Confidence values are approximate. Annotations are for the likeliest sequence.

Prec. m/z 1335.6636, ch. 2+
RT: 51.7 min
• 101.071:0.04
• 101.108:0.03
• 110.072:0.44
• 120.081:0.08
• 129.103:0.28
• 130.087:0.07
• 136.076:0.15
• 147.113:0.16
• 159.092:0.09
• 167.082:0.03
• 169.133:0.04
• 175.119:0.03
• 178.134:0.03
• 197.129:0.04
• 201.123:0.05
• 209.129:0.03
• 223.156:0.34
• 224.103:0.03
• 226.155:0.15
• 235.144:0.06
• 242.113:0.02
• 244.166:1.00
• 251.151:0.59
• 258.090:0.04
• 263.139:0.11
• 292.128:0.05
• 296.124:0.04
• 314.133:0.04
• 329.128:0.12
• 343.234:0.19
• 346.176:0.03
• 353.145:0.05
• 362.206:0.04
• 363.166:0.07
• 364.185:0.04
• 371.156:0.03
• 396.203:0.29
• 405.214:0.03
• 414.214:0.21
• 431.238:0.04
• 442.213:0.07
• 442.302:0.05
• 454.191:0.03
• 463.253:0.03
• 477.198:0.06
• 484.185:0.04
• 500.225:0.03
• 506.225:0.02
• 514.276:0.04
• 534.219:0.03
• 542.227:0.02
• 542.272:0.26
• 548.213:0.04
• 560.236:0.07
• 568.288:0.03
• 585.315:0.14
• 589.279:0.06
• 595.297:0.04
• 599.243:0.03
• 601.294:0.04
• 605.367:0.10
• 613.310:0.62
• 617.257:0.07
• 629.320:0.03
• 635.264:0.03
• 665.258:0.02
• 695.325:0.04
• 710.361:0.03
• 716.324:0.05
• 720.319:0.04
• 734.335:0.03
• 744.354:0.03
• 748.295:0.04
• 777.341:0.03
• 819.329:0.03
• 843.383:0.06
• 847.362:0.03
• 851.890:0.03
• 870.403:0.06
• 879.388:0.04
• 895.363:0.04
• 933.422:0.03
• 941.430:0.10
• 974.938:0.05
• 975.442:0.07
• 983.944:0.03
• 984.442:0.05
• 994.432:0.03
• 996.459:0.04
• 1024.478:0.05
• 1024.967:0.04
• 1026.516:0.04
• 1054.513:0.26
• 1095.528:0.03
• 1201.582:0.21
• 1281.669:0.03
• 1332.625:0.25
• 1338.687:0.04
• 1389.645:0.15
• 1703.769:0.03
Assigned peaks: {"imm. Q": 101.071, "imm. K": 101.108, "imm. H": 110.072, "imm. F": 120.081, "y1-H2O": 129.103, "y1-NH3": 130.087, "imm. Y": 136.076, "y1": 147.113, "internal VP-CO": 169.133, "internal VP": 197.129, "internal TV": 201.123, "a2": 223.156, "internal GPS-H2O": 224.103, "y2-H2O": 226.155, "internal VY-CO": 235.144, "internal GPS": 242.113, "y2": 244.166, "b2": 251.151, "internal PC(cam)": 258.090, "internal VY": 263.139, "internal YQ": 292.128, "internal PSE-H2O": 296.124, "internal PSE": 314.133, "internal APC(cam)": 329.128, "y3": 343.234, "internal YTV-H2O": 346.176, "internal VYV": 362.206, "internal YQA": 363.166, "internal YTV": 364.185, "internal GPSE": 371.156, "b3-H2O": 396.203, "internal LYQ": 405.214, "b3": 414.214, "internal PC(cam)AL": 442.213, "y4": 442.302, "internal TVYV": 463.253, "internal PSEY": 477.198, "a4": 514.276, "b4": 542.272, "a5": 585.315, "internal PC(cam)ALF": 589.279, "b5-H2O": 595.297, "y5": 605.367, "b5": 613.310, "b12(2+)": 695.325, "b6": 710.361, "internal PC(cam)ALFM": 720.319, "b15-NH3(2+)": 843.383, "b15(2+)": 851.890, "b16(2+)": 933.422, "b8": 941.430, "b17-H2O(2+)": 974.938, "b17-H2O(2+) M+1": 975.442, "b17(2+)": 983.944, "b17(2+) M+1": 984.442, "b18-H2O(2+)": 1024.478, "b18-NH3(2+)": 1024.967, "a9": 1026.516, "b9": 1054.513, "b10": 1201.582, "y11": 1281.669, "b11": 1332.625, "y12": 1338.687, "b12": 1389.645}
Best match: HLYQAPC(cam)ALFMGPSEYTVYVVPK, probability 99%
Precursor mass error: +3.9 ppm; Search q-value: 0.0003

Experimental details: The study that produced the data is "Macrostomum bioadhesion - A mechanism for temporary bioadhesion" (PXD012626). The sample analysed here came from Macrostomum lignano. The enzyme used for digestion was trypsin. Spectra were recorded on Q Exactive using HCD fragmentation.